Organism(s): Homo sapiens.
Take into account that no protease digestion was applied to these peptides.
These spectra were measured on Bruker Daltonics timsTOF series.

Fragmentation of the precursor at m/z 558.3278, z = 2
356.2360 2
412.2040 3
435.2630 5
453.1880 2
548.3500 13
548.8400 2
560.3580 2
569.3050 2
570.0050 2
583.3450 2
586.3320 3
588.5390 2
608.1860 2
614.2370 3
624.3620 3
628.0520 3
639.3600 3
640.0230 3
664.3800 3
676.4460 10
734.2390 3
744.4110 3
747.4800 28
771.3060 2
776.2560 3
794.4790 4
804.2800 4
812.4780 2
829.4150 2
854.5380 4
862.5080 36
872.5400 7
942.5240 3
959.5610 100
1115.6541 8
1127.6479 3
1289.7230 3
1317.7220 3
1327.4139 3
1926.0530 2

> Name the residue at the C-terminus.
F, that is, phenylalanine.

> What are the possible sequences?
GVPDAKIRIF
ID confidence: confident, 99%

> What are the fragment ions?
435.2630,y(3)
548.3500,y(4)
676.4460,y(5)
747.4800,y(6)
862.5080,y(7)
959.5610,y(8)
942.5240,y(8)-NH3
1115.6541,p

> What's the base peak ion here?
Ion y(8) is the peak at m/z 959.5610: the last 8 residues (PDAKIRIF), charge 1+.